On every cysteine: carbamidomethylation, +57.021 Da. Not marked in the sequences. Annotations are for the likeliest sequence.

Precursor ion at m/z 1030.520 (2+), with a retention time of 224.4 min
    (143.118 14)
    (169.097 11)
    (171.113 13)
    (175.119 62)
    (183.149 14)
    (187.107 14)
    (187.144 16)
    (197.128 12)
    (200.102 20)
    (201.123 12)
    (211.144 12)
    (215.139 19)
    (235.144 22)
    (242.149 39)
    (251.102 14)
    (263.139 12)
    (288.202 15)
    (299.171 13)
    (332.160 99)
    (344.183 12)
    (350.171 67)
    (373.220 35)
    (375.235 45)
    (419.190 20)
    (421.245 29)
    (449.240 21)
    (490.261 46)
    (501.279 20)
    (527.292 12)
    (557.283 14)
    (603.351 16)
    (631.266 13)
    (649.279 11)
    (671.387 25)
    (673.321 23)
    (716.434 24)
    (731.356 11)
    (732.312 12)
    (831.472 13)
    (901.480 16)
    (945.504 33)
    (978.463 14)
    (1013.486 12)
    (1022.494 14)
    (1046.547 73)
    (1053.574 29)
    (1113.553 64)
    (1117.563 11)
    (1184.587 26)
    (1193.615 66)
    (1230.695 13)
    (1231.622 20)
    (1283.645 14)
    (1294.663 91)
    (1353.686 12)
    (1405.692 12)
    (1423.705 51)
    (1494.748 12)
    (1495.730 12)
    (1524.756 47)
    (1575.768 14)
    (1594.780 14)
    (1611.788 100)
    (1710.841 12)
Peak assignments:
- 169.097: b2-H2O+
- 175.119: y1+
- 187.107: b2+
- 201.123: int. SI
- 235.144: int. YV-CO
- 251.102: int. SY
- 263.139: int. YV
- 288.202: y2+
- 332.160: b3-H2O+
- 350.171: b3+
- 375.235: y3+
- 421.245: a4+
- 449.240: b4+
- 490.261: y4+
- 603.351: y5+
- 716.434: y6+
- 945.504: y8+
- 1046.547: y9+
- 1193.615: y10+
- 1294.663: y11+
- 1405.692: y12-H2O+
- 1423.705: y12+
- 1524.756: y13+
- 1611.788: y14+
- 1710.841: y15+
Candidates:
  VSYVSTETFTNDLIDSIR (prob. 90%)
Molecular formula: C90H142N22O33 | Calculated mass: 2059.0110 Da | Explained intensity: 59% | Stretches of unproven order: V1-S2, N11-D12

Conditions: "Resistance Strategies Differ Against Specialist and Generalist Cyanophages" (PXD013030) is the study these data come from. Conditions of this sample: organism: Synechococcus; treatment: cyanophage infection. The digest was prepared with trypsin. These are HCD spectra acquired on Q Exactive.